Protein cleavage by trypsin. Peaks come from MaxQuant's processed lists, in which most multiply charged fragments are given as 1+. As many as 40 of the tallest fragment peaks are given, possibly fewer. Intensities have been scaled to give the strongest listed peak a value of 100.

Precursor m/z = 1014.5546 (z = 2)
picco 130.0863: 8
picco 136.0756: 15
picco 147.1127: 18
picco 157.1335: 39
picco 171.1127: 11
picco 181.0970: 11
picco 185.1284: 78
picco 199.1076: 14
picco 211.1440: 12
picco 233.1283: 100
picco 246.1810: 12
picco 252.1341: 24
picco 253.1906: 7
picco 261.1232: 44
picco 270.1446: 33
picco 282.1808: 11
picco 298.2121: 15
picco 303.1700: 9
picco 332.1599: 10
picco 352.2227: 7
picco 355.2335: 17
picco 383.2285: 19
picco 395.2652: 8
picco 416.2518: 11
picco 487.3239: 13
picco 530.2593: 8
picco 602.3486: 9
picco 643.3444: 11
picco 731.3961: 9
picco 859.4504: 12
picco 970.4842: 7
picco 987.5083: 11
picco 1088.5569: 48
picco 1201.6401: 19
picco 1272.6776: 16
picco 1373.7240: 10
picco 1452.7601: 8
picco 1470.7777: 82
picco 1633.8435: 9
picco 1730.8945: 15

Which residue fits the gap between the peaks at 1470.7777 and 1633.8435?
A difference of 163.0658 is observed; it matches tyrosine (Y), residue mass 163.0633.

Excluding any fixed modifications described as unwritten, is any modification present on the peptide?
The answer is no.

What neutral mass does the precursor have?
Mass (neutral) 2027.095 Da, computed as (m/z − 1.00728) × 2.

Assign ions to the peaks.
147.1127 (y1) | 246.1810 (y2) | 487.3239 (y4) | 602.3486 (y5) | 731.3961 (y6) | 859.4504 (y7) | 987.5083 (y8) | 1088.5569 (y9) | 1201.6401 (y10) | 1272.6776 (y11) | 1373.7240 (y12) | 1470.7777 (y13) | 1633.8435 (y14) | 1730.8945 (y15) | 185.1284 (b2) | 298.2121 (b3) | 395.2652 (b4) | 130.0863 (y1-NH3) | 970.4842 (y8-NH3) | 1452.7601 (y13-H2O) | 157.1335 (a2) | 171.1127 (internal-PT-CO) | 181.0970 (internal-PT-H2O) | 199.1076 (internal-PT) | 211.1440 (internal-LP) | 233.1283 (internal-PY-CO) | 252.1341 (internal-PTA-H2O) | 261.1232 (internal-PY) | 270.1446 (internal-PTA) | 383.2285 (internal-PTAI) | 530.2593 (internal-PYPTA) | 643.3444 (internal-PYPTAI) | 136.0756 (Y immonium)

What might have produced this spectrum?
ALLPYPTAITQQEDQLVK
How sure: 99%

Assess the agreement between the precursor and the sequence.
Calculated m/z 1014.5542 implies an error of +0.4 ppm.

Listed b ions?
b2, b3 and b4.

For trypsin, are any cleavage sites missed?
No missed sites.

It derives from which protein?
Dolichyl-diphosphooligosaccharide--protein glycosyltransferase subunit 1 (LOC118271897, A0A9R0D869, Spodoptera frugiperda), residues 159 to 176; number of other genes with the same peptide: 1.